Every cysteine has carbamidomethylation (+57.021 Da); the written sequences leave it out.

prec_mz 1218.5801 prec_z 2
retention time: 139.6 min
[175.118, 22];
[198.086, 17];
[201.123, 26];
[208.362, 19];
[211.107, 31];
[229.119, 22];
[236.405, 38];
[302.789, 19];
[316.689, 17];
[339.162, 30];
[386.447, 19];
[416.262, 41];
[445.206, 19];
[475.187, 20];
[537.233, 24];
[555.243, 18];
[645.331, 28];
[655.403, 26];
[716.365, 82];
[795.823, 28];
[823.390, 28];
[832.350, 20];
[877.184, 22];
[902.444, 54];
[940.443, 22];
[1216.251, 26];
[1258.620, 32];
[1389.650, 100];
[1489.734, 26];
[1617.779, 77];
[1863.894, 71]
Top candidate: EVQSEFVEVMNEIWANDQIR, 0.99
Mods: none
Mass error: +1.2 ppm
Neutral mass: 2435.146 Da
Stretches of unproven order: E1-V2, Q3-E5, F6-V7, E8-V9, N11-I13, N16-D17, Q18-I19
Annotation: {"175.12": "y1", "201.12": "a2", "211.11": "b2-H2O", "229.12": "b2", "339.16": "b3-H2O", "416.26": "y3", "555.24": "b5-H2O", "645.33": "y5", "716.37": "y6", "902.44": "y7", "1258.62": "y10", "1389.65": "y11", "1617.78": "y13", "1863.89": "y15"}

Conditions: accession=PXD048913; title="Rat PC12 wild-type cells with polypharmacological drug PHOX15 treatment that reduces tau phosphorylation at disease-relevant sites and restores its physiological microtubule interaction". Organism(s): Rattus norvegicus. The proteins were cleaved with trypsin. Spectra were acquired on Q Exactive.